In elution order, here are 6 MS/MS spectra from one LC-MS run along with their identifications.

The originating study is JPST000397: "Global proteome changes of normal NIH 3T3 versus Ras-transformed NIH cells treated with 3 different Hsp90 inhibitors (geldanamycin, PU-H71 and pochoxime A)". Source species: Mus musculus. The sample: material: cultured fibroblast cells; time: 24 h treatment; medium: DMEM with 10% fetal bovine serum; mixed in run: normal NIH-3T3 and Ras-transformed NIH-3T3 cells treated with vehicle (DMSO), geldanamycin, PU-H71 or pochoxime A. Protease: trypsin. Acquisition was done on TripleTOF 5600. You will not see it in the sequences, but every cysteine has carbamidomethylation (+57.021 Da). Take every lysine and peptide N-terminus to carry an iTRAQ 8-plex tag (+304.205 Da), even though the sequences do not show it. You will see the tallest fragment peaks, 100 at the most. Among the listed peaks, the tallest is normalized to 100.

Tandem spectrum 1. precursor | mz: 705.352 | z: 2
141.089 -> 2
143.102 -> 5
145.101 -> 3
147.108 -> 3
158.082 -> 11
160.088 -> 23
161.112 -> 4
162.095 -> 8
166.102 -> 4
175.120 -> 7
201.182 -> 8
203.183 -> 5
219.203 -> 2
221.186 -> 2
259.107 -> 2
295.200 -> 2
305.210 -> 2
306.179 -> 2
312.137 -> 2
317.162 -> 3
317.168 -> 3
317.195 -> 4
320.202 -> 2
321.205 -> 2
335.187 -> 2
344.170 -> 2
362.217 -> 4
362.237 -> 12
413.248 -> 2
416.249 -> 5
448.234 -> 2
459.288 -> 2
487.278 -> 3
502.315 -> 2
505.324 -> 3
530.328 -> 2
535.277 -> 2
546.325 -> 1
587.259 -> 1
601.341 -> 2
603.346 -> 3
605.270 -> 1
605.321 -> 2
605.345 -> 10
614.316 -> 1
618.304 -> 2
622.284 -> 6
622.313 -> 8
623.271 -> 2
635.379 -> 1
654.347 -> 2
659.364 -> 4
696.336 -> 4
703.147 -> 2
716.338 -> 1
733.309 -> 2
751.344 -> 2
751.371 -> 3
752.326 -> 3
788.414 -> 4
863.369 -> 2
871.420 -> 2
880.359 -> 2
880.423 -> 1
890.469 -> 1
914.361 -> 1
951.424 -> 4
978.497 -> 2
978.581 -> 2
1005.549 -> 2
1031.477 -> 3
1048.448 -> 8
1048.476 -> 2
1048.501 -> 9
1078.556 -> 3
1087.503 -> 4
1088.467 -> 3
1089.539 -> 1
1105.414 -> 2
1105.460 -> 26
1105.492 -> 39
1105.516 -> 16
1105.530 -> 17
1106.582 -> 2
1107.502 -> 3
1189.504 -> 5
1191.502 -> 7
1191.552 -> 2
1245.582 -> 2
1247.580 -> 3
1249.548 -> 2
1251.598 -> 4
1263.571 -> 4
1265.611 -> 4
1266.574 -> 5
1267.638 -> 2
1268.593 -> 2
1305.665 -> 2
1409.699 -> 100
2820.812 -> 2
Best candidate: GPAEESSSWR
Probability correct: 0.90
Calculated mass: 1408.6890 Da
Backbone bonds with an ion: 7 of 9
Precursor neutral mass: 1408.689 Da
Order taken from the database: S8-W9
Assignments: y1 175.120, y3 448.234, y6 751.344, y8 951.424, y9 1048.476, b1 362.237, b2 459.288, b3 530.328, b5 788.414, y2-NH3 344.170, y5-NH3 605.270, precursor 1409.699

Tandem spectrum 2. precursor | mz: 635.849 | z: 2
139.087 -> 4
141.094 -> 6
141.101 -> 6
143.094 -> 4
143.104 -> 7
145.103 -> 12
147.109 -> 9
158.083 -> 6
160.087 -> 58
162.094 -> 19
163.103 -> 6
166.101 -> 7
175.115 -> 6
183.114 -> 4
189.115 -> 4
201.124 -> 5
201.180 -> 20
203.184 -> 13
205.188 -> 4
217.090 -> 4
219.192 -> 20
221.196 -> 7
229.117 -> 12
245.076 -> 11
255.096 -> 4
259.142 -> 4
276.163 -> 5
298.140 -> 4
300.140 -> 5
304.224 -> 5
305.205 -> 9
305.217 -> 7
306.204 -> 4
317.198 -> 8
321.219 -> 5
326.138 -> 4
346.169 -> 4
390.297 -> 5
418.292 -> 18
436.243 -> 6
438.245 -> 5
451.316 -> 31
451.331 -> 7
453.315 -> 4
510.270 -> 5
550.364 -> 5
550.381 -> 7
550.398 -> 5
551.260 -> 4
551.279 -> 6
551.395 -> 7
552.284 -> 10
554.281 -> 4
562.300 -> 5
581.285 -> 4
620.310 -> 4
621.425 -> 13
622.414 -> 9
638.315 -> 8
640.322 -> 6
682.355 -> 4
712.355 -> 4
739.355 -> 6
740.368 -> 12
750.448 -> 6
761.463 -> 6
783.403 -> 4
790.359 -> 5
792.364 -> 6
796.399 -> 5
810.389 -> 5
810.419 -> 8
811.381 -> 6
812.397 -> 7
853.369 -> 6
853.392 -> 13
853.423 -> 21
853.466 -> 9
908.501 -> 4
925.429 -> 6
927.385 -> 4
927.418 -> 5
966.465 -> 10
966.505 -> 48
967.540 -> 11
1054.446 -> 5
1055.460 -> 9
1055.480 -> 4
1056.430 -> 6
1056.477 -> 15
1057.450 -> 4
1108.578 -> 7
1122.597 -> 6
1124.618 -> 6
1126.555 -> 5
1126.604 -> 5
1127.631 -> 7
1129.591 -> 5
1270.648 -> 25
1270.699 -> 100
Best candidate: IGNTAFSTR
Probability correct: 0.90
Calculated mass: 1269.6984 Da
Backbone bonds with an ion: 6 of 8
Precursor neutral mass: 1269.683 Da
Order taken from the database: T4-A5, T8-R9
Assignments: y2 276.163, y4 510.270, y6 682.355, y7 796.399, y8 853.423, b1 418.292, b6 908.501, y2-NH3 259.142, y3-NH3 346.169, a1 390.297

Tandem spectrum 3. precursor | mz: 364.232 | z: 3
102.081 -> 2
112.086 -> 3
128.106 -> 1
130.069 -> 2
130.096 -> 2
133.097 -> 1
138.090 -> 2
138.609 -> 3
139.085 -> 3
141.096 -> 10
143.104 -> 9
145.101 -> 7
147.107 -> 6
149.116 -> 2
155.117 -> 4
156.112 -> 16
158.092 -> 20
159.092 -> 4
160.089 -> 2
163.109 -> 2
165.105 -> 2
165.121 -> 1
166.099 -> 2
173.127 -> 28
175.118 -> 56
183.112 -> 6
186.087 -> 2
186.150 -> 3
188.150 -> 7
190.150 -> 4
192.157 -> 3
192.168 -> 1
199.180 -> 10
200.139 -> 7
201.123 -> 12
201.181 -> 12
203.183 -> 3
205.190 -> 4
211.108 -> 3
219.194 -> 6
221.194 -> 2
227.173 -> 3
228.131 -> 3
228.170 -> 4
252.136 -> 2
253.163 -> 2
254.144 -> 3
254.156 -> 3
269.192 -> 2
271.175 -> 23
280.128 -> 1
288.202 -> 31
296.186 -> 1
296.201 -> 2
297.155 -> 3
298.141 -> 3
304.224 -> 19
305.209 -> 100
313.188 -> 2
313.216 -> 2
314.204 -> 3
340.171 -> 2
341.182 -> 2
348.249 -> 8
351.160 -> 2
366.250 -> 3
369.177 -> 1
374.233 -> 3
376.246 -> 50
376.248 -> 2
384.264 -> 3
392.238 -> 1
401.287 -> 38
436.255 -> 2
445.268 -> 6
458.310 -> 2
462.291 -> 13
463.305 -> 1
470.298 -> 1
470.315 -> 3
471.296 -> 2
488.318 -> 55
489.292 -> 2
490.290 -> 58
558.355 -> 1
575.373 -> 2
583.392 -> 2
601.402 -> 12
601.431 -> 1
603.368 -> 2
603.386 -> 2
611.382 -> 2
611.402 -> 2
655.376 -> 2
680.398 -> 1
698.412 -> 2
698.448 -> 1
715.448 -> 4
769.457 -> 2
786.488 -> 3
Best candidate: ANLSLLR
Probability correct: 0.99
Calculated mass: 1089.6813 Da
Backbone bonds with an ion: 6 of 6
Precursor neutral mass: 1089.674 Da
Order taken from the database: none
Assignments: y1 175.118, y2 288.202, y3 401.287, y4 488.318, y5 601.402, y6 715.448, b1 376.248, b2 490.290, b3 603.368, y1-NH3 158.092, y2-NH3 271.175, y3-NH3 384.264, y4-NH3 471.296, y5-H2O 583.392, y6-NH3 698.412, a1 348.249, a2 462.291, a3 575.373, int(LS-CO) 173.127, int(LS-H2O) 183.112, int(LL-CO) 199.180, int(LS) 201.123, int(LL) 227.173, int(LSL) 314.204, imm. R-NH3 112.086, intact tag 305.209

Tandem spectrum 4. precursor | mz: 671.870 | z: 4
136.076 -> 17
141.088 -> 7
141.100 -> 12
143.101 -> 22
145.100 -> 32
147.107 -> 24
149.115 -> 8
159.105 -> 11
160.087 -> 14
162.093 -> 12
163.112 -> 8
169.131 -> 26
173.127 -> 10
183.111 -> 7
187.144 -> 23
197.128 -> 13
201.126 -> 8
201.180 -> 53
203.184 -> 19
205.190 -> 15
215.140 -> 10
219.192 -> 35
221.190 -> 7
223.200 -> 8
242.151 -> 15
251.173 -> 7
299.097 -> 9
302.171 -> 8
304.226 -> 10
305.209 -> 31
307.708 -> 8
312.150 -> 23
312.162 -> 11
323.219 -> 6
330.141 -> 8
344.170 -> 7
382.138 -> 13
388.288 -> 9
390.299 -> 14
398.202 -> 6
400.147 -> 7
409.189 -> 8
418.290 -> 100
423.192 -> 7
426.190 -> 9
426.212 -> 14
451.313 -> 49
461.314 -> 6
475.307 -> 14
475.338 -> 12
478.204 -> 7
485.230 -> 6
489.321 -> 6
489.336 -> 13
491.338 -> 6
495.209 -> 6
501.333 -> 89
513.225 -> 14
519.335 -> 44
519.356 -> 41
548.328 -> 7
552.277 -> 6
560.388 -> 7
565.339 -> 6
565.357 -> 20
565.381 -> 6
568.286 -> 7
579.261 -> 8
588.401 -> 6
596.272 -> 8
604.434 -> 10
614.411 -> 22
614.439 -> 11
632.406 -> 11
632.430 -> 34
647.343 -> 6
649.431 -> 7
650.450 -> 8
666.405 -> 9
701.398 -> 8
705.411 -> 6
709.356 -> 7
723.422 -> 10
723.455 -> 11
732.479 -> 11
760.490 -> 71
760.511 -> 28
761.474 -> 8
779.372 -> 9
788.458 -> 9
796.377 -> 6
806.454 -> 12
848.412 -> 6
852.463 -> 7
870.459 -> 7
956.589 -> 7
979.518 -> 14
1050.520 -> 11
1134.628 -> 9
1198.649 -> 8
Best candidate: LTLQPVDNSTISLQM[Oxidation]GTNK
Probability correct: 0.99
Calculated mass: 2683.4676 Da
Backbone bonds with an ion: 11 of 18
Precursor neutral mass: 2683.451 Da
Order taken from the database: P5-V6, D7-I11, S12-Q14
Assignments: y1 451.313, y2 565.357, y3 666.405, y4 723.422, y5 870.459, y8 1198.649, b1 418.290, b2 519.335, b3 632.430, b4 760.490, b6 956.589, y2-NH3 548.328, y4-H2O 705.411, y5-H2O 852.463, y8-CH4SO 1134.628, y9-H2O^2 647.343, b2-H2O 501.333, b3-H2O 614.411, a1 390.299, a2 491.338, a3 604.434, int(STI) 302.171, int(PVDNS) 513.225, intact tag 305.209

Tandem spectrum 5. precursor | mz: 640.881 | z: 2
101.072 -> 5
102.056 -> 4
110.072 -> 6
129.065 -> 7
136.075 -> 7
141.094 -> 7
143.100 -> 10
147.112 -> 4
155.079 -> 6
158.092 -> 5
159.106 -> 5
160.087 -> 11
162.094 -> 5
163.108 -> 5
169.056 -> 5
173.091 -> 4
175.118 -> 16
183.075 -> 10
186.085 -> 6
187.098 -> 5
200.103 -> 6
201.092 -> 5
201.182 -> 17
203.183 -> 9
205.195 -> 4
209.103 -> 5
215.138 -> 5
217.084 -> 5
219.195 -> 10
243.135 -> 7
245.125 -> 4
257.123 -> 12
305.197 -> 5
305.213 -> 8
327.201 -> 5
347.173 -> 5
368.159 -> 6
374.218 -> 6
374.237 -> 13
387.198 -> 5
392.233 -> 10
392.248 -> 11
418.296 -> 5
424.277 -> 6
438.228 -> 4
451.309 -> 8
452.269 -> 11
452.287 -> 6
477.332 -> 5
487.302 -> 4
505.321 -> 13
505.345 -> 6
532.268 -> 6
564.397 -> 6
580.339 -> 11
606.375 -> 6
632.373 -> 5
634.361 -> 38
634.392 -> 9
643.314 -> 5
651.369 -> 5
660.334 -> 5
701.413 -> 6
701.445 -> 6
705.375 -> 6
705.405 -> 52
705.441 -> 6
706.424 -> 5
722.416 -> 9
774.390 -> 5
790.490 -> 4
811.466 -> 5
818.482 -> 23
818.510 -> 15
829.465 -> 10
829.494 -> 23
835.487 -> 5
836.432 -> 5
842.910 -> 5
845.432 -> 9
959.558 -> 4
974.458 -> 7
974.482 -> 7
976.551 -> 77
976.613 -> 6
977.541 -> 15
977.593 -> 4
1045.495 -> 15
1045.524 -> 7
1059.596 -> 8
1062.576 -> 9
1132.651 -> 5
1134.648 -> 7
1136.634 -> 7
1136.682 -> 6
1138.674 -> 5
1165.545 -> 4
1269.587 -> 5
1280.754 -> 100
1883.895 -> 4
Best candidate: FQAALALSR
Probability correct: 0.99
Calculated mass: 1279.7555 Da
Backbone bonds with an ion: 6 of 8
Precursor neutral mass: 1279.747 Da
Order taken from the database: A6-S8
Assignments: y1 175.118, y8 829.494, b1 452.287, b2 580.339, b3 651.369, b4 722.416, b5 835.487, y1-NH3 158.092, y2-NH3 245.125, y8-H2O 811.466, b3-NH3 634.361, b4-NH3 705.375, b5-NH3 818.482, precursor-NH3^2 632.373, precursor 1280.754, imm. Q 101.072, intact tag 305.213

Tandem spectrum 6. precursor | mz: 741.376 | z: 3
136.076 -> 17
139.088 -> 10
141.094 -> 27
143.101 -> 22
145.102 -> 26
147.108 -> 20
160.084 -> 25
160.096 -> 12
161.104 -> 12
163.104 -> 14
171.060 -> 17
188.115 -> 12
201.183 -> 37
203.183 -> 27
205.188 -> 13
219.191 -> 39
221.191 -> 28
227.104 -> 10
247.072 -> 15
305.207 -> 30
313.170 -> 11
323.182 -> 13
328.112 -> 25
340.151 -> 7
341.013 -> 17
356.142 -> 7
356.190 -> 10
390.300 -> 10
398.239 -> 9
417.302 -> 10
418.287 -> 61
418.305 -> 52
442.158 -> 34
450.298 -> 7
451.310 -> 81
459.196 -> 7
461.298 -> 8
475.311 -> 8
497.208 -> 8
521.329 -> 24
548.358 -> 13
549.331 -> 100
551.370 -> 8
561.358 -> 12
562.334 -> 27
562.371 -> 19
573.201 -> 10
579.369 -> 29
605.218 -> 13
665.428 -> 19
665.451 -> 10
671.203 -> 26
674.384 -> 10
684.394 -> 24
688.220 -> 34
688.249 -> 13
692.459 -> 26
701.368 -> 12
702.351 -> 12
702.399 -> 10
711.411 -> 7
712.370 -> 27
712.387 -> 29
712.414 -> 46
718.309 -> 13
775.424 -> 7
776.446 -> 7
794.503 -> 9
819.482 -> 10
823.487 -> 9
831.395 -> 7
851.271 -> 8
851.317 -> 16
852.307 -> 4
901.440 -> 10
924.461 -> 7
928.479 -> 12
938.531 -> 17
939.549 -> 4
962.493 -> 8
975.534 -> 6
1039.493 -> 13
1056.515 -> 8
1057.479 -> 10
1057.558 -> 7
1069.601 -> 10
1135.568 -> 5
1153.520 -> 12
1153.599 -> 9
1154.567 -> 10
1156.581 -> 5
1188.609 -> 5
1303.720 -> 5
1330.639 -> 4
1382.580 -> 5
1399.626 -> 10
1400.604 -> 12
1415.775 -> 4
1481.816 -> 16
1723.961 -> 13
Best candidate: LMYPDDNMDMLQK
Probability correct: 0.99
Calculated mass: 2221.1043 Da
Backbone bonds with an ion: 11 of 12
Precursor neutral mass: 2221.106 Da
Order taken from the database: P4-D5
Assignments: y1 451.310, y2 579.369, y3 692.459, y4 823.487, y5 938.531, b1 418.305, b2 549.331, b3 712.387, b5 924.461, b6 1039.493, b7 1153.520, b9 1399.626, y2-H2O 561.358, y2-NH3 562.334, b9-NH3 1382.580, a1 390.300, a2 521.329, a3 684.394, int(PDD) 328.112, int(PDDNMD) 688.220, imm. Y 136.076, intact tag 305.207